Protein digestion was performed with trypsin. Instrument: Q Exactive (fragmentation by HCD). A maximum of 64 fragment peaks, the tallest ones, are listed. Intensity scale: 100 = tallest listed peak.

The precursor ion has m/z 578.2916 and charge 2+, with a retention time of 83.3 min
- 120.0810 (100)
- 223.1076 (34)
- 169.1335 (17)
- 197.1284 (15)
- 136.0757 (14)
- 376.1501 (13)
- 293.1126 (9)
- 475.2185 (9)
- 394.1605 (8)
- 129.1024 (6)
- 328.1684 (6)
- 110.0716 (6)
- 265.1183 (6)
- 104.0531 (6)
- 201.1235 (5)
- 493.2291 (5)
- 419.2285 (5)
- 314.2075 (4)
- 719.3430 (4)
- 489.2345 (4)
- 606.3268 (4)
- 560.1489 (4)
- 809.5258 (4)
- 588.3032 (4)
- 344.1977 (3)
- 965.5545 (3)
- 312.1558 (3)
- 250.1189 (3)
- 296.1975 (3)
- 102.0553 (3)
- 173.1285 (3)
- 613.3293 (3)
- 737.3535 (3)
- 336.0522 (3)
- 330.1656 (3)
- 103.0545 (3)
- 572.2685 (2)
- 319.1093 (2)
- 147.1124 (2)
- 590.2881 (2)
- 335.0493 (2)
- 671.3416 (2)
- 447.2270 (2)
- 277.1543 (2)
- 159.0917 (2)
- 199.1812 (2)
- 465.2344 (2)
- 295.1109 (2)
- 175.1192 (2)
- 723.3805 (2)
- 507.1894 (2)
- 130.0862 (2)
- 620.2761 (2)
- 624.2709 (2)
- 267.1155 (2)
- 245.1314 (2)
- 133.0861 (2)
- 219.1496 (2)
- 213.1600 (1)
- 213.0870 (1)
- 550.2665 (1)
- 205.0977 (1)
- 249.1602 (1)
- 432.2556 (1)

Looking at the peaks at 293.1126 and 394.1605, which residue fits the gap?
That is a gap of 101.0479, so it matches threonine (T) (residue mass 101.0477).

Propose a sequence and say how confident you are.
YETVIMPVFG (very high)

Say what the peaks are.
Imm-E at 102.06; Imm-M at 104.05; Imm-F at 120.08; Imm-Y at 136.08; internal-PV-CO at 169.13; internal-TV-CO at 173.13; internal-PV at 197.13; internal-TV at 201.12; y2-H2O at 205.10; internal-VI at 213.16; y2 at 223.11; internal-IM at 245.13; a2 at 265.12; b2 at 293.11; internal-TVI-H2O at 296.20; internal-ETV-H2O at 312.16; internal-TVI at 314.21; internal-MPV at 328.17; internal-ETV at 330.17; internal-VIM at 344.20; b3-H2O at 376.15; b3 at 394.16; y4 at 419.23; a4 at 465.23; b4-H2O at 475.22; b4 at 493.23; y5 at 550.27; b5-H2O at 588.30; b6-H2O at 719.34; b6 at 737.35

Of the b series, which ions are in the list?
b2, b3, b4 and b6.

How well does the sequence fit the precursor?
Calc. m/z 578.2914, error +0.4 ppm.